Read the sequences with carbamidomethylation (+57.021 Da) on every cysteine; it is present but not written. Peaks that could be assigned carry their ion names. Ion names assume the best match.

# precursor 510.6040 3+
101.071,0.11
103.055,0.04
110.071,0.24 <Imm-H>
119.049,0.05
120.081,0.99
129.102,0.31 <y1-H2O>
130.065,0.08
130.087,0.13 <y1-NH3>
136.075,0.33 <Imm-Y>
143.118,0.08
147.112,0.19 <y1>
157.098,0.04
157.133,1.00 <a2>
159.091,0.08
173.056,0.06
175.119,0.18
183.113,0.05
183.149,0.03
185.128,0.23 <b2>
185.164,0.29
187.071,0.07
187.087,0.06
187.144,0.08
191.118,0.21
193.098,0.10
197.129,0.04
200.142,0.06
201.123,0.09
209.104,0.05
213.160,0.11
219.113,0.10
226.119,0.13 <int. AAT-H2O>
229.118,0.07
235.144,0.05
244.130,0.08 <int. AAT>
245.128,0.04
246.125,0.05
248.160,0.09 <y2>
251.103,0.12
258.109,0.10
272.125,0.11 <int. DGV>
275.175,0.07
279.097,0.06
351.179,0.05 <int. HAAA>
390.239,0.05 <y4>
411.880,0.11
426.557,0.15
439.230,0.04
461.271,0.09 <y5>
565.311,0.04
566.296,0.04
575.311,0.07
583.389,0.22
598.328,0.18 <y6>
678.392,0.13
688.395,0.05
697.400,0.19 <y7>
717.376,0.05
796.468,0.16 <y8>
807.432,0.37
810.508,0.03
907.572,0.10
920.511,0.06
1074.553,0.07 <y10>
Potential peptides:
  ALDGVDYVVHAAATK 99%
Modified residues: none
Chemical formula: C68H108N18O22
Theoretical neutral mass: 1528.7886 Da
Intensity explained: 42%
Cleavages seen: 9 of 14
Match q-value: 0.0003
Neutral mass: 1528.790 Da

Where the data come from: The digestion used trypsin. The measurements were made on Q Exactive. Processing: isotope clusters collapsed and converted to charge 1; other peaks left as measured.